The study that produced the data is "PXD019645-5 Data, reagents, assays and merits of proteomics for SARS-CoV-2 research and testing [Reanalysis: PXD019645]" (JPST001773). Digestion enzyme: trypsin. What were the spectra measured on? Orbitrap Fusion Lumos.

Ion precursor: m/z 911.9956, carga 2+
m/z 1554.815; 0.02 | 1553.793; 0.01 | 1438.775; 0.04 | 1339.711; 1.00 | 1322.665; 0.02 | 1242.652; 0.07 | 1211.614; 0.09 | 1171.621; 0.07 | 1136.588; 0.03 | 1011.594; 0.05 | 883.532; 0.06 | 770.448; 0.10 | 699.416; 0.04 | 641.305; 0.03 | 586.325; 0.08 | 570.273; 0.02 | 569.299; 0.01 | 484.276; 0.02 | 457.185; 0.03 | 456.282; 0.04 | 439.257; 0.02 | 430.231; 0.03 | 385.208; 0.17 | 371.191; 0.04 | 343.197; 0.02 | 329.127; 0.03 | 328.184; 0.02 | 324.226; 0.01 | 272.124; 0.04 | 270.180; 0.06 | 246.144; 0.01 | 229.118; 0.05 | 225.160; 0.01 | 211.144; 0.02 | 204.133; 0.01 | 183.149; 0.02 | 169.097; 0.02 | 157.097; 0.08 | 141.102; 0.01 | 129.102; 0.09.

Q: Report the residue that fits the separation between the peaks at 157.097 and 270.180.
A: The interval measures 113.083 and matches leucine or isoleucine (L/I), residue mass 113.084.

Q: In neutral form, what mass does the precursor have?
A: The expression (m/z − 1.00728) × 2 evaluates to 1821.977 Da.

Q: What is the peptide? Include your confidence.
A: GVLDVPAC[Carbamidomethyl]QIAIRPEGK
Match probability: 0.99

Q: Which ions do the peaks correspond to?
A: [(204.13, "y2"), (430.23, "y4"), (586.33, "y5"), (699.42, "y6"), (770.45, "y7"), (883.53, "y8"), (1011.59, "y9"), (1171.62, "y10"), (1242.65, "y11"), (1339.71, "y12"), (1438.78, "y13"), (1553.79, "y14"), (157.10, "b2"), (270.18, "b3"), (385.21, "b4"), (484.28, "b5"), (569.30, "y5-NH3"), (129.10, "a2"), (456.28, "a5"), (141.10, "int. PA-CO"), (169.10, "int. PA"), (229.12, "int. LD"), (328.18, "int. VLD"), (329.13, "int. PAC[Carbamidomethyl]"), (457.19, "int. PAC[Carbamidomethyl]Q"), (570.27, "int. PAC[Carbamidomethyl]QI"), (641.31, "int. PAC[Carbamidomethyl]QIA")]

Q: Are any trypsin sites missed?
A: No site was missed.